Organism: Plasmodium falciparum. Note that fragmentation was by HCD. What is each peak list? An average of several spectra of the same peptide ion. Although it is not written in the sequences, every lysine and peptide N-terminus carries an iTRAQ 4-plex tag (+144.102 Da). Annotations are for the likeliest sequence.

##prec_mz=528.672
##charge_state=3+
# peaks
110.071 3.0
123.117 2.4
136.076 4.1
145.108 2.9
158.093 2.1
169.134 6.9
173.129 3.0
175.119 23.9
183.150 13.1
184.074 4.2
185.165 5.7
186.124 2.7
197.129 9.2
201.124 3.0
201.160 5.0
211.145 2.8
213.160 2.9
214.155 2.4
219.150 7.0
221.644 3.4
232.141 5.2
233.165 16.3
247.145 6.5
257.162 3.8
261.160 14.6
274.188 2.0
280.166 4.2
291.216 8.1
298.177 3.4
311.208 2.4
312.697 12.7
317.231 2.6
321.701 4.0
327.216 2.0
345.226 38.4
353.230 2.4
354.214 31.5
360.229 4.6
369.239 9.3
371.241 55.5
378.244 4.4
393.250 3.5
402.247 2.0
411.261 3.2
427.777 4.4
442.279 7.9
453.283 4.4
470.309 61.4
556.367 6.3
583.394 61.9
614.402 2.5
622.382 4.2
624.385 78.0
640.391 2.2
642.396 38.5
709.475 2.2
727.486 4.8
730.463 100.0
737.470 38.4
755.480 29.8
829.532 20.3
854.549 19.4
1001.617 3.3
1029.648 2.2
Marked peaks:
- 175.119: y1
- 274.188: y2
- 371.241: y3
- 186.124: y3++
- 470.309: y4
- 583.394: y5
- 730.463: y6
- 829.532: y7
- 1029.648: y9
- 232.141: b1
- 345.226: b2
- 442.279: b3
- 642.396: b5
- 755.480: b6
- 854.549: b7
- 1001.617: b8
- 158.093: y1-NH3
- 257.162: y2-NH3
- 353.230: y3-H2O
- 354.214: y3-NH3
- 453.283: y4-NH3
- 327.216: b2-H2O
- 624.385: b5-H2O
- 737.470: b6-H2O
- 317.231: a2
- 614.402: a5
- 727.486: a6
- 169.134: VP-CO internal
- 173.129: IS-CO internal
- 183.150: LP-CO internal
- 185.165: LV-CO internal
- 197.129: VP internal
- 201.124: IS internal
- 211.145: LP internal
- 213.160: LV internal
- 219.150: VF-CO internal
- 233.165: FL-CO internal
- 247.145: VF internal
- 261.160: FL internal
- 280.166: PIS-H2O internal
- 298.177: PIS internal
- 360.229: LVF internal
- 411.261: LPIS internal
- 145.108: whole tag
Interpretation: SLPISLVFLVPVR (very strong)
Modifications: only the fixed ones; Monoisotopic mass: 1582.9932 Da; Matched intensity: 89%; Bond coverage: 12 of 12; Residues the ladder does not order: none